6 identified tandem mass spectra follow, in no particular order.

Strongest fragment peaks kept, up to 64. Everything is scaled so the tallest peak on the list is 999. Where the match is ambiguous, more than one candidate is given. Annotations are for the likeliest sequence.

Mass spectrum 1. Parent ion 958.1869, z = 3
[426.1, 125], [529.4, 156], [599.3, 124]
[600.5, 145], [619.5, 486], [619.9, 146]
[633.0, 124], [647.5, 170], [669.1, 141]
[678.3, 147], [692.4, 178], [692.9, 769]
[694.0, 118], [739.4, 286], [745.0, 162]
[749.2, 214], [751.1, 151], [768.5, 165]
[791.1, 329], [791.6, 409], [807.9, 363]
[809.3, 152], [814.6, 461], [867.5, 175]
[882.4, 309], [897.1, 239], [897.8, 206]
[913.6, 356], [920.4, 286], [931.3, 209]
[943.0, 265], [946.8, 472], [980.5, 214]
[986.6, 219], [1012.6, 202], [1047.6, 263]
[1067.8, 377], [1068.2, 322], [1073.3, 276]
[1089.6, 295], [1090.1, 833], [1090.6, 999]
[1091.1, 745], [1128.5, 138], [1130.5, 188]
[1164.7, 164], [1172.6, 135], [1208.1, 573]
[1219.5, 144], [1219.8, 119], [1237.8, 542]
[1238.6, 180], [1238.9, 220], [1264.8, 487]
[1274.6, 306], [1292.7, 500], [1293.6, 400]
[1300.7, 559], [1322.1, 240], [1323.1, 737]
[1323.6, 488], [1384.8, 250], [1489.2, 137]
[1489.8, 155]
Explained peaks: 529.4 is y(5)+, 600.5 is y(6)+, 814.6 is y(8)+, 913.6 is y(9)+, 1237.8 is y(12)+, 619.5 is y(12)++, 1384.8 is y(13)+, 692.9 is y(13)++, 791.1 is y(15)++, 1067.8 is y(20)++, 1323.1 is y(25)++, 739.4 is b(8)+, 1292.7 is b(13)+, 745.0 is b(15)++, 980.5 is b(19)++, 1172.6 is b(23)++, 1208.1 is b(24)++, 1264.8 is b(25)++, 1219.8 is y(12)-H2O+, 1293.6 is b(13)+ 13C
Candidate sequences:
1) GLGVPDAEPEVDLPVFPNLVDVAAIAVR [0.90]
Monoisotopic mass: 2871.5382 Da | Intensity explained: 38%

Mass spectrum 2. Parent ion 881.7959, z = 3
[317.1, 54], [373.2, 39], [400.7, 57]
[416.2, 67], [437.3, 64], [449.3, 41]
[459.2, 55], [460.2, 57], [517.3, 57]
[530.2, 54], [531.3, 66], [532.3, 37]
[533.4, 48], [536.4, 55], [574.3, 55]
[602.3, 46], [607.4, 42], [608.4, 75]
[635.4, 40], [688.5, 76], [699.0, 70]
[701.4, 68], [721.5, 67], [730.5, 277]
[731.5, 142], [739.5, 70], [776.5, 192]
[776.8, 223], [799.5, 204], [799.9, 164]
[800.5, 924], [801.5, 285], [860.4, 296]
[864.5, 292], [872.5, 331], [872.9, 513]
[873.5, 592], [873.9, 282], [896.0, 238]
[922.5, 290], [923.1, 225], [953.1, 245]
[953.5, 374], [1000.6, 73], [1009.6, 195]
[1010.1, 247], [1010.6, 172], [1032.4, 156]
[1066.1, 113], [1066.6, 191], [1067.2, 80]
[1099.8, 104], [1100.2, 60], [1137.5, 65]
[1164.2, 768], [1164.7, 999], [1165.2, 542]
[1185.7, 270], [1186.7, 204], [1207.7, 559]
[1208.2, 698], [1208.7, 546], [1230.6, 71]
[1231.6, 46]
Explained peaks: 800.5 is y(7)+, 400.7 is y(7)++, 1230.6 is y(11)+, 896.0 is y(16)++, 953.1 is y(17)++, 1009.6 is y(18)++, 1066.1 is y(19)++, 1164.2 is y(21)++, 776.8 is y(21)+++, 1207.7 is y(22)++, 317.1 is b(3)+, 739.5 is b(7)+, 608.4 is b(6)-H2O+, 721.5 is b(7)-H2O+, 922.5 is b(17)++ or a(9)+, 801.5 is y(7)+ 13C, 1231.6 is y(11)+ 13C
Candidate sequences:
1) TQSPVLLNPQVHVTEEAPAETVQR [0.90]
Monoisotopic mass: 2642.3664 Da | Intensity explained: 31%

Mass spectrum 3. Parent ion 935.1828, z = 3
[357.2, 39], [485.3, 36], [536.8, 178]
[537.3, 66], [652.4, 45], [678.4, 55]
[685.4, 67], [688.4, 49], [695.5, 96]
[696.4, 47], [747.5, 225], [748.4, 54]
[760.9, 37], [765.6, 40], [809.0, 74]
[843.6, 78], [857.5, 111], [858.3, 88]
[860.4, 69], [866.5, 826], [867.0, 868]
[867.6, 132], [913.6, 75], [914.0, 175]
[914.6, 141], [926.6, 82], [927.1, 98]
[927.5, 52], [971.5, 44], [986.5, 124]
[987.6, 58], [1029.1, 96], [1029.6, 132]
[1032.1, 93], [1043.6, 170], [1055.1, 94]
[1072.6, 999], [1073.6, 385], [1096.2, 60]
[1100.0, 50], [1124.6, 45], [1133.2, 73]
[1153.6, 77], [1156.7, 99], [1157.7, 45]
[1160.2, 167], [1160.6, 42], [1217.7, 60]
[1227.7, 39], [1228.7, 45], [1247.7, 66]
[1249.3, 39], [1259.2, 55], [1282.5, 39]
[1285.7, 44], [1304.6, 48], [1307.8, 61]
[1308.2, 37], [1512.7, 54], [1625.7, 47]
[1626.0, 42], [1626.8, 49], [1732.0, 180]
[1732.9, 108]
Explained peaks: 747.5 is y(6)+, 860.4 is y(7)+, 1072.6 is y(9)+, 536.8 is y(9)++, 1285.7 is y(11)+, 913.6 is y(16)++, 1055.1 is y(19)++, 1160.2 is y(21)++, 485.3 is b(5)+, 695.5 is b(7)+, 1732.0 is b(17)+, 866.5 is b(17)++, 1029.1 is b(20)++, 843.6 is y(7)-NH3+, 1153.6 is y(10)-H2O+, 1308.2 is y(24)-H2O++, 678.4 is b(7)-NH3+, 857.5 is b(17)-H2O++, 696.4 is b(7)+ 13C, 748.4 is y(6)+ 13C, 1073.6 is y(9)+ 13C, 1732.9 is b(17)+ 13C
Candidate sequences:
1) GLLSNPLPADTILNVNVPDLPYAQLR [0.90]
Monoisotopic mass: 2802.5280 Da | Intensity explained: 52%

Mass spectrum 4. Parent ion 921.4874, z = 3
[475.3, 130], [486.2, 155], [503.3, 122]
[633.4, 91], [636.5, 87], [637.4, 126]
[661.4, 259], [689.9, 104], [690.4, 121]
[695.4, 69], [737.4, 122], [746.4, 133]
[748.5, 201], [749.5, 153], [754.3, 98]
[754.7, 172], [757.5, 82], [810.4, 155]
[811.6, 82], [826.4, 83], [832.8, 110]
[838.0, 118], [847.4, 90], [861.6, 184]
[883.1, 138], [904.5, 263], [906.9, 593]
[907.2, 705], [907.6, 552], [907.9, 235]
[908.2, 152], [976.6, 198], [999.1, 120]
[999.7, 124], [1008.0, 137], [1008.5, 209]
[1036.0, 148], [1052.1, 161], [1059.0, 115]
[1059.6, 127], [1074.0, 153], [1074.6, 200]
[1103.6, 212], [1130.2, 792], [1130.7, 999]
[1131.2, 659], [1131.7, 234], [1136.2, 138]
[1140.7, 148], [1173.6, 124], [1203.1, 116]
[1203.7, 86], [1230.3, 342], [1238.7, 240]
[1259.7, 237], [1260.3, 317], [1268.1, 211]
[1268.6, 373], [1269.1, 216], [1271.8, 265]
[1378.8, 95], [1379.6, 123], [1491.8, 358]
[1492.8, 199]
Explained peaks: 475.3 is y(5)+, 661.4 is y(7)+, 748.5 is y(8)+, 861.6 is y(9)+, 1271.8 is y(13)+, 636.5 is y(13)++, 637.4 is b(6)+, 1378.8 is b(14)+, 689.9 is b(14)++, 1491.8 is b(15)+, 746.4 is b(15)++, 1008.0 is b(20)++, 999.1 is b(20)-H2O++, 1492.8 is b(15)+ 13C
Candidate sequences:
1) SFVMGDPAC[+57.0215]AASALLPLSLLSSVGIGTK [0.90]
Monoisotopic mass: 2761.4394 Da | Intensity explained: 17%

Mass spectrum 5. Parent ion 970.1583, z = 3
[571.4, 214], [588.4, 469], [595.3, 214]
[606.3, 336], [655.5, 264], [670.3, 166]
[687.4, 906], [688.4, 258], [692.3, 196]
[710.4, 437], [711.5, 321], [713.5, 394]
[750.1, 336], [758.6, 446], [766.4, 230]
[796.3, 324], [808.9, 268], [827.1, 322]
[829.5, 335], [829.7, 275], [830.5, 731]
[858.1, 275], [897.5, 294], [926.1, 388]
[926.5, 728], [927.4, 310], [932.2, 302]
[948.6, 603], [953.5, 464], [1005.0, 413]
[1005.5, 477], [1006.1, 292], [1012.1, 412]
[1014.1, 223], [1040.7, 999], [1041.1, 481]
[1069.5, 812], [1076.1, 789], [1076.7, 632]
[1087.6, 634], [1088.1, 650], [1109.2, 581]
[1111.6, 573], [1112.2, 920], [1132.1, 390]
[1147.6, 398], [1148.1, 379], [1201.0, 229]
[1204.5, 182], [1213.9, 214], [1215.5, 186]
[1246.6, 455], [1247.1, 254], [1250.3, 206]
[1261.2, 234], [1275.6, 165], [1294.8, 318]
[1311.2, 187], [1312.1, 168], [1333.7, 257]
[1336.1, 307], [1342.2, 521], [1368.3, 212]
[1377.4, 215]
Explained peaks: 588.4 is y(5)+, 687.4 is y(6)+, 758.6 is y(7)+, 829.5 is y(8)+, 710.4 is b(7)+, 953.5 is b(9)+, 713.5 is b(13)++, 948.6 is b(17)++, 1005.0 is b(18)++, 1040.7 is b(19)++, 1076.1 is b(20)++, 1111.6 is b(21)++, 1275.6 is b(24)++, 1311.2 is b(25)++, 571.4 is y(5)-NH3+, 670.3 is y(6)-NH3+, 1147.6 is b(11)-H2O+, 688.4 is y(6)+ 13C
Candidate sequences:
1) IDPSLLAENDPEMLEDLIAAAVNDALR [0.90]
Monoisotopic mass: 2907.4536 Da | Intensity explained: 33%

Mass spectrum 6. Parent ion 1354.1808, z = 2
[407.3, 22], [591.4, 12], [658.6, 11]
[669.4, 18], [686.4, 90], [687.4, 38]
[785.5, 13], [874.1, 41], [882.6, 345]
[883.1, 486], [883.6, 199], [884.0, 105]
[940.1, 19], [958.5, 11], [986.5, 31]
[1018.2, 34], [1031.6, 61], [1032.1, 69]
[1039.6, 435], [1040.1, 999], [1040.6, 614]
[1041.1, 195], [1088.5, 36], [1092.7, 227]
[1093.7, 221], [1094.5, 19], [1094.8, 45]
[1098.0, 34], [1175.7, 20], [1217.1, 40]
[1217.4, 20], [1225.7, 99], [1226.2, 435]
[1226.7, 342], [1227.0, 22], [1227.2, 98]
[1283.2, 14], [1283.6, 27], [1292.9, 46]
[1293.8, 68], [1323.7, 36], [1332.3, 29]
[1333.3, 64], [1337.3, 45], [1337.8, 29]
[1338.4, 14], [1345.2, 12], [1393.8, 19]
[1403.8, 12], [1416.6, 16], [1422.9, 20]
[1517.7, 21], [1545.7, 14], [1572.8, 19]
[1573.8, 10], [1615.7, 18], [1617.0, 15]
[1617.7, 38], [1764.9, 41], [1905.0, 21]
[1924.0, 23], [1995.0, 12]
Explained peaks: 686.4 is y(6)+, 785.5 is y(7)+, 1092.7 is y(10)+, 1292.9 is y(12)+, 882.6 is y(16)++, 1039.6 is y(20)++, 1225.7 is y(24)++, 1031.6 is b(12)+, 1905.0 is b(20)-H2O+
Candidate sequences:
1) AADTVGDGAADSVRETVPPLVPGVEER [0.90]
Monoisotopic mass: 2706.3461 Da | Intensity explained: 22%

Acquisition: Sample organism: Acidithiobacillus caldus. For digestion, trypsin was used. Measurements were performed with LTQ Orbitrap Elite as the instrument. Fragment m/z values are accurate only to about 0.5.